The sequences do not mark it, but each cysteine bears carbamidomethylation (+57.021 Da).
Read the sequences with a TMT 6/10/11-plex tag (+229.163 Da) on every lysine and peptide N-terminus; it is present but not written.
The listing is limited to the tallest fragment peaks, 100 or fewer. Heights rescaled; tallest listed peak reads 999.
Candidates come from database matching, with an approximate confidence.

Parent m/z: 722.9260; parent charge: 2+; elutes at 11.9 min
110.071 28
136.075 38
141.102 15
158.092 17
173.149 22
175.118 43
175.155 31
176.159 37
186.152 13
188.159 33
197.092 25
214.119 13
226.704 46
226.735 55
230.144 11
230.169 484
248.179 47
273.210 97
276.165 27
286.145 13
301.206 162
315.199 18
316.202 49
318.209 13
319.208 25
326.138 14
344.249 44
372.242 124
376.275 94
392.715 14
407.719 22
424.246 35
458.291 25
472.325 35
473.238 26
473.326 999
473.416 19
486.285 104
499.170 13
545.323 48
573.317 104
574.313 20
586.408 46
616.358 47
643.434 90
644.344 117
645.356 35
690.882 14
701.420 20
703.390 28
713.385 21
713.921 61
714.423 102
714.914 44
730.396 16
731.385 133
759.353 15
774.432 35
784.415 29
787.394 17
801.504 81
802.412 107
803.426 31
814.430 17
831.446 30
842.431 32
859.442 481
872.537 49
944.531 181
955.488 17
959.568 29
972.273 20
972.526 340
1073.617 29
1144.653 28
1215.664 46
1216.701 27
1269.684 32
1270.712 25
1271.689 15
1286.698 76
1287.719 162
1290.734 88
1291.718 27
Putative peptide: AANSASAGIPK (very strong)
Mods: only the fixed ones
Elemental formula: C57[13C]8H111N15[15N]2O19
Share of listed intensity explained: 69%
Backbone bonds with an ion: 10 of 10
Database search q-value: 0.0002
Neutral mass: 1443.837 Da
Order not shown by the fragments: none
Peak labels:
230.17,intact tag
273.21,a1+
301.21,b1+
344.25,a2+
372.24,b2+
376.28,y1+
458.29,a3+
473.33,y2+
486.29,b3+
545.32,a4+
573.32,b4+
574.31,b4+ 13C
586.41,y3+
643.43,y4+
703.39,a6+
713.92,precursor-H2O++
714.42,precursor-H2O++ 13C
714.91,precursor-H2O++ 13C2
731.39,b6+
784.42,b7-H2O+
801.50,y6+
831.45,a8+
859.44,b8+
872.54,y7+
944.53,a9+
959.57,y8+
972.53,b9+
1073.62,y9+
1144.65,y10+

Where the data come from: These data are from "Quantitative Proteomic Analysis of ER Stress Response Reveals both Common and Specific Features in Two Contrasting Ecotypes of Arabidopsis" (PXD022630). organism=Arabidopsis thaliana. The sample: material: whole seedlings. Digest: trypsin. These are HCD spectra acquired on Q Exactive.